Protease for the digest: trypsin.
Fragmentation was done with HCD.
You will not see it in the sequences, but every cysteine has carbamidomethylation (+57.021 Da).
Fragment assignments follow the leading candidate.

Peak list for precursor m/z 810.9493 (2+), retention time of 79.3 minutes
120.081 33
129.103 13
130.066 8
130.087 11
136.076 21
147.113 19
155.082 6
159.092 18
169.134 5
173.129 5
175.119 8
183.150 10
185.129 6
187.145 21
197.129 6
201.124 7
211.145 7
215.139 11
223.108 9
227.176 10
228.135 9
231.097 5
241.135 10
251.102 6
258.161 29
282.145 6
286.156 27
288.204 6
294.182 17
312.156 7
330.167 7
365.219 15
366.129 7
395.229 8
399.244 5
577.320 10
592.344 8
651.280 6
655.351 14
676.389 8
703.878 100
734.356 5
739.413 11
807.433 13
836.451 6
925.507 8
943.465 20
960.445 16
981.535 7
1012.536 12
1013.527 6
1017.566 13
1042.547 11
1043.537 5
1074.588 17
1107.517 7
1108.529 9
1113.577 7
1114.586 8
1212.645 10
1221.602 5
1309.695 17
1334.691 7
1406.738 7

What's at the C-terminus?
Lysine, symbol K.

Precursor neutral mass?
Taking the proton mass 1.00728 off the m/z and then multiplying by 2 gives 1619.884 Da.

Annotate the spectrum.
{"147.113": "y1 +K", "294.182": "y2 +F", "365.219": "y3 +A", "592.344": "y6 +GAV", "739.413": "y7 +F", "1212.645": "y11", "1309.695": "y12 +P", "655.351": "y12^2", "1406.738": "y13 +P", "703.878": "y13^2", "215.139": "b2 +TL", "129.103": "y1-H2O", "130.087": "y1-NH3", "197.129": "b2-H2O", "187.145": "a2", "173.129": "internal-SL-CO", "183.150": "internal-LP-CO", "201.124": "internal-SL", "211.145": "internal-LP", "228.135": "internal-GAV", "282.145": "internal-PPS", "395.229": "internal-LPPS", "120.081": "F immonium", "159.092": "W immonium"}

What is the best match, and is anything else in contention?
1. TLPPSLSWFGAVAFK 90%

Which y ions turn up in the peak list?
y1, y2, y3, y6, y7, y11, y12 and y13.

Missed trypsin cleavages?
No missed sites.